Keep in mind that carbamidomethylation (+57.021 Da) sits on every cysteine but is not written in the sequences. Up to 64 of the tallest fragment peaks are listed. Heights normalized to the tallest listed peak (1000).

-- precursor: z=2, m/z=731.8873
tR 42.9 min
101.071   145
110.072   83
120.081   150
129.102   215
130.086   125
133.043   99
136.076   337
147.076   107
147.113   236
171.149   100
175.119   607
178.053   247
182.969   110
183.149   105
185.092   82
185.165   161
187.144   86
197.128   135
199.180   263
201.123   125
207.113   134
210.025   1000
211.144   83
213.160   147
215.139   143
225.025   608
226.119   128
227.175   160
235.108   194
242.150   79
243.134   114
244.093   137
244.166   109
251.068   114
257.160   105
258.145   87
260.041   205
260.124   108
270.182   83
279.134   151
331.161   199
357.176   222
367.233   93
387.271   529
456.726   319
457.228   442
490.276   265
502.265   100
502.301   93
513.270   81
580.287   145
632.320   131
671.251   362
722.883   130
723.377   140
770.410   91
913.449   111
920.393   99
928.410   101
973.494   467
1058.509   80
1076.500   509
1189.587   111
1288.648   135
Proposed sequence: SFVRPSGTEDIVR 99%
Elemental formula: C63H103N19O21
Calculated mass: 1461.7576 Da
Mass error: +1.7 ppm
Protein match: Phosphoacetylglucosamine mutase (PLOB_00018739, A0ABN8NIK5)
Protein positions: 495-507
Order not fixed by the main ion series: S1-F2, V3-R4, P5-E9
Labelled peaks: y1 at 175.119, y3 at 387.271, y4 at 502.301, y9 at 973.494, b2 at 235.108, b4 at 490.276, b10 at 1076.500, b11 at 1189.587, b12 at 1288.648, y2-NH3 at 257.160, a2 at 207.113, prec-H2O^2 at 722.883, prec-NH3^2 at 723.377, internal EDIV at 457.228, immonium F at 120.081

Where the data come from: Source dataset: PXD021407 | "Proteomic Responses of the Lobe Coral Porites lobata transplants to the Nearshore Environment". Source organism: Porites lobata. Reciprocal transplant experiment with lobe coral colonies from a polluted nearshore site and a less polluted offshore site, testing whether the populations are locally adapted. Fragments of three colonies per population were back- or cross-transplanted for 30 days (4 origin-by-site treatments) and the coral host proteome was compared. Recorded for this sample: material: coral fragment; extract: host S9 post-mitochondrial protein fraction, tryptic digest. The proteins were cleaved with trypsin. Precursors were fragmented using HCD; instrument: Q Exactive.